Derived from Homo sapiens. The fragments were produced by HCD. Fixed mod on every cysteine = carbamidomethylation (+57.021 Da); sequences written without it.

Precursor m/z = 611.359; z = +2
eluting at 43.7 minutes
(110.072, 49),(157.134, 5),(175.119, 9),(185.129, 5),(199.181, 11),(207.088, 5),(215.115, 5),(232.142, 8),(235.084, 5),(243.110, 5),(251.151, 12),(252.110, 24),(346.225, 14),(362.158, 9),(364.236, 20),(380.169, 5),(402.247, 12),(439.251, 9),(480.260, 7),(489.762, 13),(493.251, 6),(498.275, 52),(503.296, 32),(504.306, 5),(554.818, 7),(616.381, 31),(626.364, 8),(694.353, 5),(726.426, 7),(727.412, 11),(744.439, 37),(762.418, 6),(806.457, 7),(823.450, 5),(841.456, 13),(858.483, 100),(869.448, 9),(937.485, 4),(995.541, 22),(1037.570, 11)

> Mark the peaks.
858.483 y(8), 498.275 y(9)++, 110.072 immonium H, 744.439 y(7), 503.296 y(5), 616.381 y(6), 252.110 internal-HN, 995.541 y(9), 364.236 b(3), 346.225 b(3)-H2O, 489.762 y(9)-NH3++, 841.456 y(8)-NH3, 251.151 internal-LH, 402.247 y(4), 199.181 a(2), 727.412 y(7)-NH3, 175.119 y(1), 439.251 b(8)++, 232.142 y(2), 726.426 y(7)-H2O, 554.818 y(10)++, 493.251 internal-LHNQ, 243.110 internal-NQ, 380.169 internal-HNQ, 215.115 y(2)-NH3

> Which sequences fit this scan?
ILHNQITGIGR - 99%

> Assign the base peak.
m/z 858.483 is identified as y(8), representing the last 8 residues (NQITGIGR), charge 1+.

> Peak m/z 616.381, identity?
m/z 616.381 is due to y(6), that is, the last 6 residues (ITGIGR), charge 1+.

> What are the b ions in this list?
b3 and b8.